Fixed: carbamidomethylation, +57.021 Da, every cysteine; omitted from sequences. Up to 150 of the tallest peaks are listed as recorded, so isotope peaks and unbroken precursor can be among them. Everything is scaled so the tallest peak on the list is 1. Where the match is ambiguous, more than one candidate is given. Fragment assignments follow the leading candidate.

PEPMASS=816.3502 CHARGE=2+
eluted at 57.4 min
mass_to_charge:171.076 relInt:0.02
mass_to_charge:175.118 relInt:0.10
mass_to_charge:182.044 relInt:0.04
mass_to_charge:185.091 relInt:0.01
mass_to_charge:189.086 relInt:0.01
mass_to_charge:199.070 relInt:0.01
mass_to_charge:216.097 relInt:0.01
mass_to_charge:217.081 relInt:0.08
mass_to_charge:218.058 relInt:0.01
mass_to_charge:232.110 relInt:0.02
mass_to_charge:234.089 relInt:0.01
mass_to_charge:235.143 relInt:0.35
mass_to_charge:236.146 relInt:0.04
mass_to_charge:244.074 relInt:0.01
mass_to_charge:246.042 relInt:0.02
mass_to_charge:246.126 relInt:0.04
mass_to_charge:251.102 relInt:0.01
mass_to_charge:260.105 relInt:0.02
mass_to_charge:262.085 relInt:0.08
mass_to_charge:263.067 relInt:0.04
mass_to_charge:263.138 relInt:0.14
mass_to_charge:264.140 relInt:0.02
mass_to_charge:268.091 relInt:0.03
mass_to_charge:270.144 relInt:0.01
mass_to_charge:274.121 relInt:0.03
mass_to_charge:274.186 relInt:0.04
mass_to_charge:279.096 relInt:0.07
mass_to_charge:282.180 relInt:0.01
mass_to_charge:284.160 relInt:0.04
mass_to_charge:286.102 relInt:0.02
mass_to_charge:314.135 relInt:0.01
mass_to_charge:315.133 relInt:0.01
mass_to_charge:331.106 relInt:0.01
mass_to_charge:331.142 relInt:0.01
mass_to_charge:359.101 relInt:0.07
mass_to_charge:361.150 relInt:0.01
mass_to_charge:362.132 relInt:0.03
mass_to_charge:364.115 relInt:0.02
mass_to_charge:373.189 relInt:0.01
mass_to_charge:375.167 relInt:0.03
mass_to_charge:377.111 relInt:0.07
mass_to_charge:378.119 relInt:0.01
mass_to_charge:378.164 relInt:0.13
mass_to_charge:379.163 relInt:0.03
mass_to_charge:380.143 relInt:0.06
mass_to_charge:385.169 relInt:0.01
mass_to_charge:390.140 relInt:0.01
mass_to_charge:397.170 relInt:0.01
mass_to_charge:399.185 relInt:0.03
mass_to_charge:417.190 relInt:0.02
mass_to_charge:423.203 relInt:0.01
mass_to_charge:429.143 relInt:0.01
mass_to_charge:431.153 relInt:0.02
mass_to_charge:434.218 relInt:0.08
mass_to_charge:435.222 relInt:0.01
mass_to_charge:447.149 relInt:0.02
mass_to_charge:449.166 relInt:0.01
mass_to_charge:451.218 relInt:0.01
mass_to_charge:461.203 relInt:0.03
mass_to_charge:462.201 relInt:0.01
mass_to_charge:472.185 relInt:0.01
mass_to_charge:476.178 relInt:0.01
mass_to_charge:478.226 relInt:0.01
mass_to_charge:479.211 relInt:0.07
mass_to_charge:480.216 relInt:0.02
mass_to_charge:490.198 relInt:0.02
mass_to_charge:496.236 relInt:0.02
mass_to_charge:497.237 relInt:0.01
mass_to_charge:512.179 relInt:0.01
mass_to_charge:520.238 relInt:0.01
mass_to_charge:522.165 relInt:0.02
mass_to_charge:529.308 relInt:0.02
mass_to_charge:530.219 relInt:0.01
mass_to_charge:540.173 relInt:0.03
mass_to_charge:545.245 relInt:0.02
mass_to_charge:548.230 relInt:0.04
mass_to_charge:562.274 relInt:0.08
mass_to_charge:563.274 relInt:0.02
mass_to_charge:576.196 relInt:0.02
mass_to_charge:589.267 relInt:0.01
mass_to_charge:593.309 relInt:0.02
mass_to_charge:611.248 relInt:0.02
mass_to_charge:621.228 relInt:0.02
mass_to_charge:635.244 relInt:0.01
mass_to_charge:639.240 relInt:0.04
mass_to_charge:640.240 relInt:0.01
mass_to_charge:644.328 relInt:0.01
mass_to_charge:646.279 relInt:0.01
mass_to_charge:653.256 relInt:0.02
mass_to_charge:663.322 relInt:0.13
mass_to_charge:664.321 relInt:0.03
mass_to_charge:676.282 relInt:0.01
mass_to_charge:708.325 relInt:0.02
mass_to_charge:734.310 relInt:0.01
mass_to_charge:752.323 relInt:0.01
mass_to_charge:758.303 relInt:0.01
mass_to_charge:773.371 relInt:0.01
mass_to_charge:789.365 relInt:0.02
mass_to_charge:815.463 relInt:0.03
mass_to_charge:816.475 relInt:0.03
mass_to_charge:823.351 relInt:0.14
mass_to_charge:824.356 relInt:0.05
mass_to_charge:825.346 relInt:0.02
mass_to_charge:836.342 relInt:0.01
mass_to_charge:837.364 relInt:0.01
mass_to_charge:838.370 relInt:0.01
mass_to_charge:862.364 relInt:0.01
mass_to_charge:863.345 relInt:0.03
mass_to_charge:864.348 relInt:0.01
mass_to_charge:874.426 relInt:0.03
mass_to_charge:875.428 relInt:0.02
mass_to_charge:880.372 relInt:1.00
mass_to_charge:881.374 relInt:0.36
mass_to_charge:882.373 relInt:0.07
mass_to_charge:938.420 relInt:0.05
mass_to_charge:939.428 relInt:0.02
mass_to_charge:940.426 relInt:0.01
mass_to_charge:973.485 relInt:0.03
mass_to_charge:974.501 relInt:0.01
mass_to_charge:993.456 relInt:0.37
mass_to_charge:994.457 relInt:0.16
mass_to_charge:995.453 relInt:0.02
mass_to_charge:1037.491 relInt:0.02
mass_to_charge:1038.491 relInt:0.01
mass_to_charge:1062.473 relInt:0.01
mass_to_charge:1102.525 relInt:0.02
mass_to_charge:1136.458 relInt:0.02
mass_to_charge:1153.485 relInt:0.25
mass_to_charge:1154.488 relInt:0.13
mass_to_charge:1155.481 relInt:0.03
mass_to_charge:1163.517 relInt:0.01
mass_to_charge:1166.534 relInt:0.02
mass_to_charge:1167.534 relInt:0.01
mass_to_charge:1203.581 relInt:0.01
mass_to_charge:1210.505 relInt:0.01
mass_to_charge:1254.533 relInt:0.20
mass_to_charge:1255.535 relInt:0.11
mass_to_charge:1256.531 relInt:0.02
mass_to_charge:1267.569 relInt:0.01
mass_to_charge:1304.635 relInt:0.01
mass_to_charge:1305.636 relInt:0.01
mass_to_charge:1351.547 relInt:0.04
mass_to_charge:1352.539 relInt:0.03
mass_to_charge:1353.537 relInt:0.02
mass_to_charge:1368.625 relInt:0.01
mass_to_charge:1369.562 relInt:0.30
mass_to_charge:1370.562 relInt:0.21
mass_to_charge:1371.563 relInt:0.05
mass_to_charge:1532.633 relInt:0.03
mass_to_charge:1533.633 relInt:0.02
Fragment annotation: y1 = 175.118, y2 = 274.186, y3 = 434.218, y4 = 562.274, y5 = 663.322, y6 = 823.351, y7 = 880.372, y8 = 993.456, y9 = 1153.485, y10 = 1254.533, y11 = 1369.562, y12 = 1532.633, b2 = 263.138, b3 = 378.164, b4 = 479.211, b5 = 639.240, b6 = 752.323, y3-NH3 = 417.190, y4-NH3 = 545.245, y7-H2O = 862.364, y7-NH3 = 863.345, y9-NH3 = 1136.458, y11-H2O = 1351.547, y11-H2O(2+) = 676.282, y12-NH3(2+) = 758.303, b4-H2O = 461.203, b5-H2O = 621.228, b6-H2O = 734.310, a2 = 235.143, a4 = 451.218, a5 = 611.248, DT-CO internal = 189.086, DT-H2O internal = 199.070, DT internal = 217.081, GC internal = 218.058, CV-CO internal = 232.110, TC-CO internal = 234.089, TC-H2O internal = 244.074, CI-CO internal = 246.126, YD-CO internal = 251.102, CV internal = 260.105, TC internal = 262.085, CI internal = 274.121, YD internal = 279.096, CIG internal = 331.142, DTC-H2O internal = 359.101, YDT-H2O internal = 362.132, TCI internal = 375.167, DTC internal = 377.111, YDT internal = 380.143, CTQ internal = 390.140, DTCI internal = 490.198, YDTC internal = 540.173, a2 isotope = 236.146, b2 isotope = 264.140, y3 isotope = 435.222, b4 isotope = 480.216, y4 isotope = 563.274, b5 isotope = 640.240, y5 isotope = 664.321, y6 isotope = 824.356, y7-NH3 isotope = 864.348, y7 isotope = 881.374, y7 2nd isotope = 882.373, y8 isotope = 994.457, y8 2nd isotope = 995.453, y9 isotope = 1154.488, y9 2nd isotope = 1155.481, y10 isotope = 1255.535, y10 2nd isotope = 1256.531, y11-H2O isotope = 1352.539, y11-H2O 2nd isotope = 1353.537, y11 isotope = 1370.562, y11 2nd isotope = 1371.563, y12 isotope = 1533.633
ID: VYDTCIGCTQCVR, very high
Calculated monoisotopic mass: 1630.6902 Da | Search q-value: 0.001 | Measured neutral mass: 1630.686 Da | Residues the ladder does not order: none

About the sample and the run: The peptides result from digestion with trypsin. The instrument used was Q Exactive.